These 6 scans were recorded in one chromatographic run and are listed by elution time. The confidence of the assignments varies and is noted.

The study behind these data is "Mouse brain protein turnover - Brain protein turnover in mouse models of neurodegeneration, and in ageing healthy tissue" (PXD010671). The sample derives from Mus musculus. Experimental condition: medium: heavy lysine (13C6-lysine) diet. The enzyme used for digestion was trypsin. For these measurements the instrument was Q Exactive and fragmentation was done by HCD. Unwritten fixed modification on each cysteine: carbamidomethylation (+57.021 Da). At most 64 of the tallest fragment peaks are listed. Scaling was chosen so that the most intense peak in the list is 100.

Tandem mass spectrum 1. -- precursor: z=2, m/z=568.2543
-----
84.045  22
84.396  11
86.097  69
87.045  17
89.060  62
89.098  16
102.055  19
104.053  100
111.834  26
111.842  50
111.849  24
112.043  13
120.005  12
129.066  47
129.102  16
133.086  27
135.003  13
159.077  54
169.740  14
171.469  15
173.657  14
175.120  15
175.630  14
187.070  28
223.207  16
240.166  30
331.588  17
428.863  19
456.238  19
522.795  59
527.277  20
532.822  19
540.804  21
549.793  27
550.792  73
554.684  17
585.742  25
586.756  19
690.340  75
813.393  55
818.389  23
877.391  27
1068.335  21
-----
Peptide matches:
1. DAMQYASESK(+6.02) 99%
Fragment annotation: 84.045 [imm. E-H2O] | 102.055 [imm. E] | 104.053 [imm. M] | 159.077 [a2] | 187.070 [b2] | 240.166 [y2] | 456.238 [y4] | 527.277 [y5] | 690.340 [y6] | 818.389 [y7]

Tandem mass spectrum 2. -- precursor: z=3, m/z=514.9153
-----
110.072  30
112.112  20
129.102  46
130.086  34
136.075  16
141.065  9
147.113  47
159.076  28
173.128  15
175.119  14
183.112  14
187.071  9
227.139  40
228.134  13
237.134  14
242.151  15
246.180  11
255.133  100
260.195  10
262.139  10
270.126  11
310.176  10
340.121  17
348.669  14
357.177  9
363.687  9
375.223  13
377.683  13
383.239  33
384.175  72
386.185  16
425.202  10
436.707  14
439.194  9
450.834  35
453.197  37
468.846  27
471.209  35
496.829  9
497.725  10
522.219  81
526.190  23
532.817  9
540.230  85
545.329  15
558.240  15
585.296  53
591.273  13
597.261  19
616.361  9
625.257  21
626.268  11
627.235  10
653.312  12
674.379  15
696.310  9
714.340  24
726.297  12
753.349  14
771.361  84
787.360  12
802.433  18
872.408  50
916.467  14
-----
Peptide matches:
1. (+26.02)-IDESSLTGESDHVK 90%
Fragment annotation: 110.072 [imm. H] | 112.112 [a1] | 129.102 [y1-H2O] | 130.086 [y1-NH3] | 141.065 [int. TG-H2O] | 147.113 [y1] | 159.076 [int. TG] | 187.071 [int. GE] | 227.139 [a2] | 237.134 [int. HV] | 246.180 [y2] | 255.133 [b2] | 340.121 [int. SDH] | 348.669 [y6-H2O++] | 383.239 [y3] | 384.175 [b3] | 386.185 [y7++] | 436.707 [y8++] | 439.194 [int. SDHV] | 453.197 [b4-H2O] | 471.209 [b4] | 540.230 [b5-H2O] | 558.240 [b5] | 585.296 [y5] | 653.312 [b6-H2O] | 714.340 [y6] | 753.349 [y7-H2O] | 771.361 [y7] | 872.408 [y8]

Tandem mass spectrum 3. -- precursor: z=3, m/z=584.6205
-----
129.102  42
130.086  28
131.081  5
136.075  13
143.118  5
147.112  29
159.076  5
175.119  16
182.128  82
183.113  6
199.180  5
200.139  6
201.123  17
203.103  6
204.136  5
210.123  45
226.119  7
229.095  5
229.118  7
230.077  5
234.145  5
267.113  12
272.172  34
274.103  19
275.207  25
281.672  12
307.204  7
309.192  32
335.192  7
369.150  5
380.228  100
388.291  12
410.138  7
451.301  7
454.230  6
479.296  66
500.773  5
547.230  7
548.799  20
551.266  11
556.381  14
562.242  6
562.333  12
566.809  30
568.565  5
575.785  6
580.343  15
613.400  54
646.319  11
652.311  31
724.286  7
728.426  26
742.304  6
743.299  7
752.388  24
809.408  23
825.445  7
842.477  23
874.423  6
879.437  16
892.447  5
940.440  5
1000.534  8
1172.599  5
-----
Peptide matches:
1. NNSAIDSGINLTTDTSK with an M+1 precursor 85%
2. other 15%
Fragment annotation: 129.102 [y1-H2O] | 130.086 [y1-NH3] | 147.112 [y1] | 229.095 [b2] | 234.145 [y2] | 335.192 [y3] | 369.150 [b4-H2O] | 551.266 [y5] | 652.311 [y6] | 742.304 [b8-NH3] | 879.437 [y8]

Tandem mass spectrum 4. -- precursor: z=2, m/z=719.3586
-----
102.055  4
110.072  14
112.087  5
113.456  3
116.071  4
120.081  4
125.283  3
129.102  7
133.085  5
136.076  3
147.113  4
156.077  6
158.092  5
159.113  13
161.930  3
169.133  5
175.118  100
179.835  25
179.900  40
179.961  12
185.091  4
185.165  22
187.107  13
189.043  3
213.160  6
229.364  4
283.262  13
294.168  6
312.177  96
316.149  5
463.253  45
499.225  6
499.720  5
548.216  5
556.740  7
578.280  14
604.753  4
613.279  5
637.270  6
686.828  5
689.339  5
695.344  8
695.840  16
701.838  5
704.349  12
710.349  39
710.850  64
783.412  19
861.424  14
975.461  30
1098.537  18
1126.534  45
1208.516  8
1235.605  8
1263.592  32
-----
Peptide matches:
1. IVLDNSVFSEHR + a sodium ion in place of a proton (+21.982 Da) (site open) 90%
Fragment annotation: 102.055 [imm. E] | 110.072 [imm. H] | 112.087 [imm. R-NH3] | 120.081 [imm. F] | 158.092 [y1-NH3] | 159.113 [int. SV-CO] | 175.118 [y1] | 185.165 [a2] | 187.107 [int. SV] | 213.160 [b2] | 294.168 [y2-H2O] | 312.177 [y2] | 463.253 [b4] | 556.740 [y9++] | 613.279 [y10++] | 710.349 [precursor-H2O++] | 710.850 [precursor-NH3++] | 861.424 [y7] | 975.461 [y8] | 1098.537 [a10] | 1126.534 [b10] | 1208.516 [y10-NH3] | 1235.605 [a11] | 1263.592 [b11]

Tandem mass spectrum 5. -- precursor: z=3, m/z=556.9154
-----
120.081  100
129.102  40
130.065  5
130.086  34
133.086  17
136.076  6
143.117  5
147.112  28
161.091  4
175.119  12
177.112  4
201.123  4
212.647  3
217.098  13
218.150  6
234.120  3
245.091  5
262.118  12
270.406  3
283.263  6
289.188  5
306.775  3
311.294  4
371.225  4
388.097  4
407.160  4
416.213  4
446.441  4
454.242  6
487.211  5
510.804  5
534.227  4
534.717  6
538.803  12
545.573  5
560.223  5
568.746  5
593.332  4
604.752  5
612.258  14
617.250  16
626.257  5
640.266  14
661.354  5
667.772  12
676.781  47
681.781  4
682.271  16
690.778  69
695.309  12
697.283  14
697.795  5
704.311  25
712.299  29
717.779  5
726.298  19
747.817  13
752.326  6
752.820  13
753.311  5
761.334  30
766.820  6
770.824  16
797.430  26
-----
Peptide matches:
1. FNALFAQGNYSEAAK and a calcium ion in place of two protons (+37.947 Da), position not fixed by the fragments 40%
2. other 60%
Fragment annotation: 120.081 [imm. F] | 129.102 [y1-H2O] | 130.086 [y1-NH3] | 136.076 [imm. Y] | 147.112 [y1] | 201.123 [y2-NH3] | 218.150 [y2] | 234.120 [a2] | 245.091 [b2-NH3] | 262.118 [b2] | 289.188 [y3] | 612.258 [y11++] | 695.309 [y13-H2O++] | 704.311 [y13++] | 752.326 [y14-H2O++] | 752.820 [y14-NH3++] | 761.334 [y14++]

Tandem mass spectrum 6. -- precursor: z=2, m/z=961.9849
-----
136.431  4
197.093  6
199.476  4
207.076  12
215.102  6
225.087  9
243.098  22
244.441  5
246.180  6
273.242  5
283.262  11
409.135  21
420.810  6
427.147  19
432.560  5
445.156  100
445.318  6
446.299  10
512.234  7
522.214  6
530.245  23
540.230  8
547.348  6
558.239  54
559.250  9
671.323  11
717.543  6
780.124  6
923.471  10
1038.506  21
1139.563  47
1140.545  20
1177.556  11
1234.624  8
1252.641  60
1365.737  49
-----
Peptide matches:
1. (+42.01)-EASDIILTDDNFTSIVK 85%
2. other 15%
Fragment annotation: 215.102 [a2] | 225.087 [b2-H2O] | 243.098 [b2] | 246.180 [y2] | 427.147 [b4-H2O] | 445.156 [b4] | 446.299 [y4] | 530.245 [a5] | 540.230 [b5-H2O] | 547.348 [y5] | 558.239 [b5] | 671.323 [b6] | 923.471 [y8] | 1038.506 [y9] | 1139.563 [y10] | 1234.624 [y11-H2O] | 1252.641 [y11] | 1365.737 [y12]